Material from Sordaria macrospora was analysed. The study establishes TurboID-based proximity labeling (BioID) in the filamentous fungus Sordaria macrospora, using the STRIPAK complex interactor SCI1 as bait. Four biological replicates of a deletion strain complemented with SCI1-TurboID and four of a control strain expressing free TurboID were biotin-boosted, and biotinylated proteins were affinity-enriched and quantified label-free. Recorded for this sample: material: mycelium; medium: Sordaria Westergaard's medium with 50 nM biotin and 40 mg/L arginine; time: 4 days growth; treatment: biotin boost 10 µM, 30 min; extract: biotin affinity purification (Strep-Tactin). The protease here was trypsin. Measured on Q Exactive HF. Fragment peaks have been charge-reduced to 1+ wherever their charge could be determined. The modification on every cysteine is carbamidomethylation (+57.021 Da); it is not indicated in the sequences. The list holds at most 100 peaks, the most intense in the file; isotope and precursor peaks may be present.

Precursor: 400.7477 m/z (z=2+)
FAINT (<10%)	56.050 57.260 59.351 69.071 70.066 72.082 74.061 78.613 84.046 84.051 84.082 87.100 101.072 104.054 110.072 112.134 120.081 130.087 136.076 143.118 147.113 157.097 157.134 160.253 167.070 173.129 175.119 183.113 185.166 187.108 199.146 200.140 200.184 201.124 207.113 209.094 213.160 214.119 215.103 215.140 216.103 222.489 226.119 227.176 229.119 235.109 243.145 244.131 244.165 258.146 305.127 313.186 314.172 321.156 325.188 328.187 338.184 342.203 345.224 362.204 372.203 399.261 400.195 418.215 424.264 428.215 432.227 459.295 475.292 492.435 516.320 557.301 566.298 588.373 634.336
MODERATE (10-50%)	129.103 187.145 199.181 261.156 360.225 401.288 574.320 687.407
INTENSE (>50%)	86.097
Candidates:
* ILDVVNK (prob. 99%)
Mods: none; Elemental formula: C36H65N9O11; Share of listed intensity explained: 69%; Order not fixed by the main ion series: none
Assigned peaks:
* 86.097 = Imm-L/I
* 199.181 = a2
* 574.320 = y5
* 261.156 = y2
* 129.103 = y1-H2O
* 687.407 = y6
* 360.225 = y3
* 215.103 = int DV
* 72.082 = Imm-V
* 227.176 = b2
* 147.113 = y1
* 459.295 = y4
* 328.187 = int LDV
* 244.131 = y2-NH3
* 187.108 = int DV-CO
* 314.172 = int DVV
* 84.082 = Imm-K-NH3
* 87.100 = Imm-L/I isotope
* 200.184 = a2 isotope
* 130.087 = y1-NH3
* 342.203 = b3
* 229.119 = int LD
* 214.119 = int VN
* 243.145 = y2-H2O
* 201.124 = int LD-CO
* 199.146 = int VV
* 428.215 = int DVVN
* 313.186 = int VVN